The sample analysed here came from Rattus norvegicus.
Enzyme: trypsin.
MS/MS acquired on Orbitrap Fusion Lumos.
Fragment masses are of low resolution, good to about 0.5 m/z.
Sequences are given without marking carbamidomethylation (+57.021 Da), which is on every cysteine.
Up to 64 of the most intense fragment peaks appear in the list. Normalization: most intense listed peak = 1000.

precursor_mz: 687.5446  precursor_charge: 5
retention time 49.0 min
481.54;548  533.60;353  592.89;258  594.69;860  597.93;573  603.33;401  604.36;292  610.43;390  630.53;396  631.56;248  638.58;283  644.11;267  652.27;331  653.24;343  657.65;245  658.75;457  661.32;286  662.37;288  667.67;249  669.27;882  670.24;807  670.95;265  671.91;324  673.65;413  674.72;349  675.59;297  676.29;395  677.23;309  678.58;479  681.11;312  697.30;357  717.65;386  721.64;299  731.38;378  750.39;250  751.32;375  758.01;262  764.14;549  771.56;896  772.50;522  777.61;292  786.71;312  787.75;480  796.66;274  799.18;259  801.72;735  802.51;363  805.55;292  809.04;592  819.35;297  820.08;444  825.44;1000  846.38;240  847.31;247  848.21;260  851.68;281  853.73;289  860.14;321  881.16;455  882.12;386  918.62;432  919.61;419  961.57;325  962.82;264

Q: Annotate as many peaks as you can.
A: 630.53 [y5]; 961.57 [y8 +PAY]; 796.66 [y21 3+]; 676.29 [b5]; 805.55 [b6 +E]; 918.62 [b7 +L]; 592.89 [b9 2+ +EH]

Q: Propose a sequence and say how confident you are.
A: QFRDEELEHHDTGLEHDAELAPAYTLLKR - high

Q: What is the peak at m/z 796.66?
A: You are looking at y21 3+ at m/z 796.66, which corresponds to the last 21 residues (HHDTGLEHDAELAPAYTLLKR), charge 3+.